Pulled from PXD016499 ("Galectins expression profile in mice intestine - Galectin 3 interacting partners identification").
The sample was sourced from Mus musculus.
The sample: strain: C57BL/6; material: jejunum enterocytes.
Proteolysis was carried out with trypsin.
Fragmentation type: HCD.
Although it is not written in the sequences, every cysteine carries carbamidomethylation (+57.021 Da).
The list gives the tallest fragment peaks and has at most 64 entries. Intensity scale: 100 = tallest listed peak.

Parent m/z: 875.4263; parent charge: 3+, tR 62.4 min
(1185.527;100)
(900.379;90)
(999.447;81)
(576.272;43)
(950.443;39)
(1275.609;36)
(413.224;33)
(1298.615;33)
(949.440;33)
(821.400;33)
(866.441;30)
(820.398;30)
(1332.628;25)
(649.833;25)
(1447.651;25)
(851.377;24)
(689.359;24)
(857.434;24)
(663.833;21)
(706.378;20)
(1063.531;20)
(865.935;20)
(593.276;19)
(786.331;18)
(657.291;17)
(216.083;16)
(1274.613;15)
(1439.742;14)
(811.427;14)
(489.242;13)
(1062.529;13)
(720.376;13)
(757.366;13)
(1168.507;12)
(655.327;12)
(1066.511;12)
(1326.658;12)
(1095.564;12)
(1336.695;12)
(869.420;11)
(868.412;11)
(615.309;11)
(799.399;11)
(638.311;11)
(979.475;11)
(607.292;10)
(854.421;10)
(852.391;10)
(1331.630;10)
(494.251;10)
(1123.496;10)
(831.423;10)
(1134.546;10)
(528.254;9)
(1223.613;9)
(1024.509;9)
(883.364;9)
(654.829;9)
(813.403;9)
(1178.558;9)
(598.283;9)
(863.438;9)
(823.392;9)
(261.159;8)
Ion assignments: 413.224 -> y3+ +HTR | 528.254 -> y4+ +D | 657.291 -> y5+ +E | 786.331 -> y6+ +E | 900.379 -> y7+ +N | 999.447 -> y8+ +V | 1185.527 -> y9+ +W | 593.276 -> y9++ | 1298.615 -> y10+ +I | 823.392 -> y13++ +SFL | 1134.546 -> y18++ | 494.251 -> b4+ | 851.377 -> b7+ +NNE | 979.475 -> b8+ +K | 1066.511 -> b9+ +S | 607.292 -> b10++ +F | 1326.658 -> b11+ +L | 663.833 -> b11++ | 1439.742 -> b12+ +I | 720.376 -> b12++ | 813.403 -> b13++ +W | 883.364 -> y7-NH3+ | 1168.507 -> y9-NH3+ | 1275.609 -> y20-NH3++ | 598.283 -> b10-H2O++ | 654.829 -> b11-H2O++ | 655.327 -> b11-NH3++ | 869.420 -> prec-H2O+++ | 261.159 -> int(FL)
Peptide candidates:
1. GIWHNNEKSFLIWVNEEDHTR - confident, 99%
Mods: none | Calculated monoisotopic mass: 2623.2568 Da | Precursor error: +0.1 ppm | Cleavages seen: 14 of 20 | Source protein: Creatine kinase U-type, mitochondrial (Ckmt1, P30275) | Position in protein: 250-270 | Protein's organism: Mus musculus | Measured neutral mass: 2623.257 Da | Stretches of unproven order: G1-W3, N5-E7, H19-R21
Another precursor seems to contribute: TAEDGPDLEMLSGQER, 2+, precursor 874.39. Ions: 489.242 -> y4+ | 576.272 -> y5+ | 689.359 -> y6+ | 820.398 -> y7+ | 949.440 -> y8+ | 1062.529 -> y9+ | 1331.630 -> y12+